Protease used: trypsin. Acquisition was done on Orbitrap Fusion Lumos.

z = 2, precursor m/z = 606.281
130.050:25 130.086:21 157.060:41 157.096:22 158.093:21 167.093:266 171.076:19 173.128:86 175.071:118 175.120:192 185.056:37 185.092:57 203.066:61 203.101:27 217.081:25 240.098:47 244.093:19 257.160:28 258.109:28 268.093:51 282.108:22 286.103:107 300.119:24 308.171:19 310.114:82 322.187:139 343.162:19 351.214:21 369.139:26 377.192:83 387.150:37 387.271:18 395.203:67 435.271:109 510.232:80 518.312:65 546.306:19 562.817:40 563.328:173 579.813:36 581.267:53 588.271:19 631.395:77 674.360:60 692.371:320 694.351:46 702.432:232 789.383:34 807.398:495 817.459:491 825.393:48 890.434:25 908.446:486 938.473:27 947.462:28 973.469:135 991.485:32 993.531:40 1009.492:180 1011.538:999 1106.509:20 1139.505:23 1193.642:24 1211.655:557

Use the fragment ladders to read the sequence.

In neutral form, the 2+ precursor at m/z 606.281 has a mass of 1210.547 Da.

y series, read from the C-terminus, starting from water plus a proton (19.018):
y1 175.120: +156.102 = R
y2 322.187: +147.067 = F
y3 435.271: +113.084 = L/I
y4 563.328: +128.057 = Q
y5 692.371: +129.043 = E
y6 807.398: +115.027 = D
y7 908.446: +101.048 = T
y8 1009.492: +101.046 = T
The whole peptide (MH+) lies 202.06 above the last y ion, matching maybe A + M, or D + S; order not shown

What the steps support is [gap 202.06]TTDEQLFR; they leave the rest open. L stands for leucine or isoleucine, which have the same mass.

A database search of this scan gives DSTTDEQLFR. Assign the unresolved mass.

The gap of 202.06 is DS, calculated 202.059.
Whole peptide: calculated 1210.547 Da, measured 1210.547.

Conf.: very strong
Peaks accounted for: y1 175.120; y2 322.187; y3 435.271; y4 563.328; y5 692.371; y6 807.398; y7 908.446; y8 1009.492; b2 203.066; y1-NH3 158.093; y4-NH3 546.306; y5-H2O 674.360; y6-H2O 789.383; y7-H2O 890.434; y8-H2O 991.485; b2-H2O 185.056; b3-H2O 286.103; b4-H2O 387.150; a2 175.071